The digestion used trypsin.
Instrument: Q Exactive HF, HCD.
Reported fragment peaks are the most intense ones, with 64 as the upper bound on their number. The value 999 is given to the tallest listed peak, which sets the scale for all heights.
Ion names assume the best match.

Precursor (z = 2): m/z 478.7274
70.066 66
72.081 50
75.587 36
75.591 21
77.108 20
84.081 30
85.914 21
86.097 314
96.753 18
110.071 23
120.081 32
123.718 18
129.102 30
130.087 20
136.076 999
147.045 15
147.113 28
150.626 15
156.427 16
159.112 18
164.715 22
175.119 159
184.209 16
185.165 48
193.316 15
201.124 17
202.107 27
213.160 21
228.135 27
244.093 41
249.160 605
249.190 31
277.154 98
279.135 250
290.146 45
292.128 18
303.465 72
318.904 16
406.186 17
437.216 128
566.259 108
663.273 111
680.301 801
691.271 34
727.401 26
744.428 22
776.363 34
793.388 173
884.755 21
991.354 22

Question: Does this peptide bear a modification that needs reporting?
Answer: Modifications to report: none.

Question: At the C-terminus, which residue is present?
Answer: R, that is, arginine.

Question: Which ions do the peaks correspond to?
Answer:
* 175.119 = y1
* 290.146 = y2
* 437.216 = y3
* 566.259 = y4
* 680.301 = y5
* 793.388 = y6
* 277.154 = b2
* 663.273 = y5-NH3
* 776.363 = y6-NH3
* 249.160 = a2
* 228.135 = LN internal
* 244.093 = NE internal
* 86.097 = imm(L/I)
* 120.081 = imm(F)
* 136.076 = imm(Y)

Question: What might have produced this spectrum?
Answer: YLNEFDR (confidence 99%)